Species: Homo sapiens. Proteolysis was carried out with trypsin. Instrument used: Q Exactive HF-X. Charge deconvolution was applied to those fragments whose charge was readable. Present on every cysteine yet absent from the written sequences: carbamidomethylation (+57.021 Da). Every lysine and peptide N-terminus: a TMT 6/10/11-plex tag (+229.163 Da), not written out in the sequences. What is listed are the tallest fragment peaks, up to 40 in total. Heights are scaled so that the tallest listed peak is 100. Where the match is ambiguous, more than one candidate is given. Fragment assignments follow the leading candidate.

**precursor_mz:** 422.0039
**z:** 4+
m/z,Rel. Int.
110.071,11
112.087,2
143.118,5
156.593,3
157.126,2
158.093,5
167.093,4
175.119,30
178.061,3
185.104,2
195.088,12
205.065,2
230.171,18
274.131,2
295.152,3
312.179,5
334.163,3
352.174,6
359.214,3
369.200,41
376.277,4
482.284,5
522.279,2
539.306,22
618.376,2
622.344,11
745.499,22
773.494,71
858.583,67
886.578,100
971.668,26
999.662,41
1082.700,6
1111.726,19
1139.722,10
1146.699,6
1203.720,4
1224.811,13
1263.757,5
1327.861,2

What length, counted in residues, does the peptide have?
The peptide is 11 residues long.

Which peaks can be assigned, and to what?
175.119: y1 +R
312.179: y2 +H
156.593: y2^2+
369.200: y3 +G
185.104: y3^2+
482.284: y4 +I
539.306: y5 +G
359.214: b1 +E
773.494: b3 +GK
886.578: b4 +L
999.662: b5 +I
1146.699: b6 +M[Oxidation]
1203.720: b7 +G
158.093: y1-NH3
295.152: y2-NH3
352.174: y3-NH3
522.279: y5-NH3
622.344: y6-CH4SO
1082.700: b6-CH4SO
1139.722: b7-CH4SO
745.499: a3
858.583: a4
971.668: a5
167.093: int(GH-CO)
195.088: int(GH)
205.065: int(M[Oxidation]G)
110.071: immonium H
112.087: immonium R-NH3
230.171: whole tag

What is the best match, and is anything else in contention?
1. EGKLIM[Oxidation]GIGHR [very strong]

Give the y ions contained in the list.
y1, y2, y3, y4 and y5.

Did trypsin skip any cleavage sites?
Cleavage did not occur after K3; the total is 1.